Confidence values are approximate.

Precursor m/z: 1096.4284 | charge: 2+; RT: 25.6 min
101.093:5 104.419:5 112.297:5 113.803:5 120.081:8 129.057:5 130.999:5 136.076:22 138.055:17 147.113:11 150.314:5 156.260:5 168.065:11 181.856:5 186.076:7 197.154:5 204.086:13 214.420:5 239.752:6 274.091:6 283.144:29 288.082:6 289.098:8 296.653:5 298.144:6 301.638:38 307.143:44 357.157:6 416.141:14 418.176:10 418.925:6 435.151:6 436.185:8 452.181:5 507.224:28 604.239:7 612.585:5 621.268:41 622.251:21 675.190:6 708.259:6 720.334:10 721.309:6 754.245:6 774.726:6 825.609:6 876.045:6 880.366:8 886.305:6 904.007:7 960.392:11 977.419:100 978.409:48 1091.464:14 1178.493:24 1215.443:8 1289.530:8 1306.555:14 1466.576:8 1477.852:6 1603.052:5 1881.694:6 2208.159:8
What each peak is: {"y(8)": 977.419, "y(2)": 307.143, "y(5)": 621.268, "a(2)": 283.144, "y(4)": 507.224, "y(10)": 1178.493, "Y immonium": 136.076, "int(DGDQ)": 416.141, "y(11)": 1306.555, "y(9)": 1091.464, "y(1)": 147.113, "y(8)-NH3": 960.392, "y(6)": 720.334, "y(3)-H2O": 418.176, "y(12)": 1466.576, "int(QC[Carbamidomethyl])": 289.098, "y(3)": 436.185, "y(11)-NH3": 1289.530, "y(7)": 880.366, "F immonium": 120.081, "b(10)": 1215.443, "y(5)-NH3": 604.239, "b(6)-H2O": 708.259, "b(7)": 886.305, "int(PC[Carbamidomethyl]V)": 357.157, "int(FDGD)": 435.151, "int(DGD)": 288.082}
Matches:
#1 YFDGDQC[Carbamidomethyl]QSNPC[Carbamidomethyl]VNAEC[Carbamidomethyl]K, 0.99
Mods: carbamidomethylation on C7, carbamidomethylation on C12 and carbamidomethylation on C17; Elemental formula: C88H130N26O34S3; Precursor mass error: +0.8 ppm; Matched intensity: 60%; Precursor neutral mass: 2190.842 Da

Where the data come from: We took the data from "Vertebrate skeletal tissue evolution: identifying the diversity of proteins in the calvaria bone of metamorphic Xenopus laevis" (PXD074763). Derived from Xenopus laevis. Stage NF60 calvaria cleaned with collagenase/trypsin and dried, chondroitinase-treated, then extracted sequentially with 4 M guanidine (E1) and 0.5 M EDTA (E2). SP3 cleanup and trypsin digestion, reversed-phase nanoLC on UltiMate 3000 with Q Exactive HF-X, HCD. The sample: material: calvaria bone (frontoparietal); time: stage NF60 (metamorphic tadpole). The peptides result from digestion with trypsin. Measured on Q Exactive HF-X (HCD).